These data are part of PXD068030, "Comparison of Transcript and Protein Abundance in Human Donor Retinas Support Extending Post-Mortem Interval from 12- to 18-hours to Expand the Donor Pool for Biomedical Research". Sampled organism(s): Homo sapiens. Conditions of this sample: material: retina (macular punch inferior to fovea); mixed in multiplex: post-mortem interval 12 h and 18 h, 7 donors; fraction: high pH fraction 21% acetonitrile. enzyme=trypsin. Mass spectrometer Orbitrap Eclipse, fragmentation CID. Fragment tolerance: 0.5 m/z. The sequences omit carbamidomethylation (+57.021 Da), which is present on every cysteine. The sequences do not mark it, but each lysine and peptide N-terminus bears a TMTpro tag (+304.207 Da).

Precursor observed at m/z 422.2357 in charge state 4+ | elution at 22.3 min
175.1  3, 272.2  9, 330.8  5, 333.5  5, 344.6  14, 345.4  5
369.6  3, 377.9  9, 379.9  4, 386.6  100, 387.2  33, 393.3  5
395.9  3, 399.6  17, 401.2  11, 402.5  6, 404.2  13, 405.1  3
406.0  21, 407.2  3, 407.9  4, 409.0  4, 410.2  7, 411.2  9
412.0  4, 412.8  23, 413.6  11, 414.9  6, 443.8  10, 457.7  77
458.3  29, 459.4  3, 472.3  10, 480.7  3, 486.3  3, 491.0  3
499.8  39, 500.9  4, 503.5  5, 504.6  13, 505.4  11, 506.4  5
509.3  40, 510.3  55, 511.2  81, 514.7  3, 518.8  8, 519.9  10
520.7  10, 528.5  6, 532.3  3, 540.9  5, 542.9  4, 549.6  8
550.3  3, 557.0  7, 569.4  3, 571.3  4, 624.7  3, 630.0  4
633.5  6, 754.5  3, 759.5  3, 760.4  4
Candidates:
1. VQRPEPSCRPR, probability 0.99
Share of listed intensity explained: 34%
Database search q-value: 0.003
Protein's organism: Homo sapiens
Precursor neutral mass: 1684.914 Da
Order not fixed by the main ion series: P4-E5, P6-R9
Ions assigned:
175.1  3 y1+, 272.2  9 y2+, 330.8  5 unknown, 333.5  5 unknown, 344.6  14 b3++, 345.4  5 unknown
369.6  3 unknown, 377.9  9 y6-H2O++, 379.9  4 unknown, 386.6  100 y6++, 387.2  33 unknown, 393.3  5 unknown
395.9  3 unknown, 399.6  17 unknown, 401.2  11 unknown, 402.5  6 unknown, 404.2  13 b1+, 405.1  3 b1+ isotope
406.0  21 unknown, 407.2  3 unknown, 407.9  4 unknown, 409.0  4 unknown, 410.2  7 unknown, 411.2  9 y3-NH3+
412.0  4 unknown, 412.8  23 unknown, 413.6  11 unknown, 414.9  6 unknown, 443.8  10 unknown, 457.7  77 b5++
458.3  29 unknown, 459.4  3 unknown, 472.3  10 unknown, 480.7  3 unknown, 486.3  3 unknown, 491.0  3 unknown
499.8  39 y8++, 500.9  4 unknown, 503.5  5 unknown, 504.6  13 unknown, 505.4  11 unknown, 506.4  5 unknown
509.3  40 unknown, 510.3  55 unknown, 511.2  81 unknown, 514.7  3 unknown, 518.8  8 unknown, 519.9  10 unknown
520.7  10 unknown, 528.5  6 unknown, 532.3  3 b2+, 540.9  5 unknown, 542.9  4 unknown, 549.6  8 unknown
550.3  3 unknown, 557.0  7 unknown, 569.4  3 unknown, 571.3  4 unknown, 624.7  3 unknown, 630.0  4 unknown
633.5  6 unknown, 754.5  3 unknown, 759.5  3 unknown, 760.4  4 unknown